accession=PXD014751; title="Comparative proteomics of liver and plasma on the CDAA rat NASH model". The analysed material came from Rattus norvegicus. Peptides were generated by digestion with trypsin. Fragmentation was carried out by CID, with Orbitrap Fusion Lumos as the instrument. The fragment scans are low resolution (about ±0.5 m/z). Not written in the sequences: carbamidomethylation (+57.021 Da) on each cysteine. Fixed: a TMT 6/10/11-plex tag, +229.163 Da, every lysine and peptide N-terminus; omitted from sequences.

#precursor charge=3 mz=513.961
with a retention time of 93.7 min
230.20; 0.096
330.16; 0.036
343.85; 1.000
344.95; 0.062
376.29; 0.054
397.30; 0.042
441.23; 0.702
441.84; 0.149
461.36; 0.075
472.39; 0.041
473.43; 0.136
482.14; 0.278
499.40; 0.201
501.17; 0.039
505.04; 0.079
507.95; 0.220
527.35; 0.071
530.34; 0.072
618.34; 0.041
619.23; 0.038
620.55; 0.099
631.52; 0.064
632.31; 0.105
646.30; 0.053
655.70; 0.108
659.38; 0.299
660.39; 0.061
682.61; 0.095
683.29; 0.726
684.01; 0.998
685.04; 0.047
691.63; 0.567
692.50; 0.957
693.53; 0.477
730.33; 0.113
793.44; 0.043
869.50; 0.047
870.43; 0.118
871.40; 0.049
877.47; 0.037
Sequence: ATQEAFMKR
Est. probability: 99%
Elemental formula: C62[13C]8H116N16[15N]2O18S
Calculated mass: 1538.8645 Da
Cleavages seen: 7 of 8
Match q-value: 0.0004
Protein match: Fructose-bisphosphate aldolase B (Aldob, P00884)
Measured neutral mass: 1538.861 Da
Residues whose order the peaks leave open: T2-Q3
Annotated peaks: 330.16 b4²⁺; 441.23 y5²⁺; 505.04 b7²⁺; 507.95 precursor-H2O³⁺; 530.34 b3; 620.55 y8²⁺; 659.38 b4; 660.39 b4 13C; 683.29 b8²⁺; 730.33 b5; 793.44 y4-NH3; 877.47 b6